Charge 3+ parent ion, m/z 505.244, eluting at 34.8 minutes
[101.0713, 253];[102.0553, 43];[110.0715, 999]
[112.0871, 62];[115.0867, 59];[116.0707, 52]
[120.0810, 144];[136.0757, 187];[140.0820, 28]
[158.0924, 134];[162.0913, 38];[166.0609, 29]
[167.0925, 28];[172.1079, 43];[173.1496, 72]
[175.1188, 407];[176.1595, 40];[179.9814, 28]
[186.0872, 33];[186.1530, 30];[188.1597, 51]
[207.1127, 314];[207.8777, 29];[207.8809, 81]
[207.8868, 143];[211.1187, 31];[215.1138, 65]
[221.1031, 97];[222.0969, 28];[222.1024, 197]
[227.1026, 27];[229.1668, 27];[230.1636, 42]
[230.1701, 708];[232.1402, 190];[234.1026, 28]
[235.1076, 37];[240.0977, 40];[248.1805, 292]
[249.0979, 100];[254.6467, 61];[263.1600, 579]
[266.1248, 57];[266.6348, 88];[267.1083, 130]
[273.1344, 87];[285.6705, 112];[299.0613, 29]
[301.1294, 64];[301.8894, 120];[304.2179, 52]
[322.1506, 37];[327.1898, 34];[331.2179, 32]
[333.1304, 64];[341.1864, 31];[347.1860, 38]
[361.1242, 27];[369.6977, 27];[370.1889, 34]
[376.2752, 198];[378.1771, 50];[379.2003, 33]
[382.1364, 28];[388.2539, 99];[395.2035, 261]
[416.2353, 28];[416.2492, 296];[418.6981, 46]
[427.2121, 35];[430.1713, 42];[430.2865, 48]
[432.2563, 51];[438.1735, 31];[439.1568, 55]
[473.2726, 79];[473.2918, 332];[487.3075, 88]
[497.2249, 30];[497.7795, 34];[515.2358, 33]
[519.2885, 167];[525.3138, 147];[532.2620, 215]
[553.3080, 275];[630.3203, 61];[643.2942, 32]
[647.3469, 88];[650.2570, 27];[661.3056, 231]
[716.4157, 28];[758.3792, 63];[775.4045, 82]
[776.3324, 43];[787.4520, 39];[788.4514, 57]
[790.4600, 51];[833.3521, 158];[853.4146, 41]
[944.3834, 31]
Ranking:
1. (tmt)-WHQGN(deam)EHYGR [99%]
Modifications: a TMT 6/10/11-plex tag on the N-terminus and deamidation on N5
Molecular formula: C64[13C]4H93N20[15N]O19
Calculated mass: 1512.7061 Da
Matched intensity: 50%
Bond coverage: 9 of 9
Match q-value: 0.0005
Protein match: Ryanodine receptor 2 (Ryr2, E9Q401)
Location: 1145-1154
Taxon: Mus musculus
Neutral mass: 1512.710 Da
Residues whose order the peaks leave open: none
Fragment ions: 101.0713 = imm(Q), 102.0553 = imm(E), 110.0715 = imm(H), 112.0871 = imm(R-NH3), 136.0757 = imm(Y), 158.0924 = y1-NH3, 175.1188 = y1, 215.1138 = y2-NH3, 230.1701 = tag ion, 232.1402 = y2, 266.6348 = y4++, 322.1506 = y5-H2O++, 341.1864 = b3++, 369.6977 = b4++, 378.1771 = y3-NH3, 382.1364 = int. N(deam)EH, 388.2539 = a1, 395.2035 = y3, 416.2492 = b1, 418.6981 = b5-NH3++, 427.2121 = b5++, 430.1713 = int. EHY, 438.1735 = int. HQGN(deam), 439.1568 = int. GN(deam)EH, 515.2358 = y4-NH3, 525.3138 = a2, 532.2620 = y4, 553.3080 = b2, 643.2942 = y5-H2O, 661.3056 = y5, 776.3324 = y6, 833.3521 = y7, 853.4146 = b5, 944.3834 = y8-NH3

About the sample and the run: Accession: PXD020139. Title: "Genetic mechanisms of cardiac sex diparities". The sample originates from Mus musculus. Proteolytic enzyme: trypsin. Fragmentation: HCD; instrument: Q Exactive HF.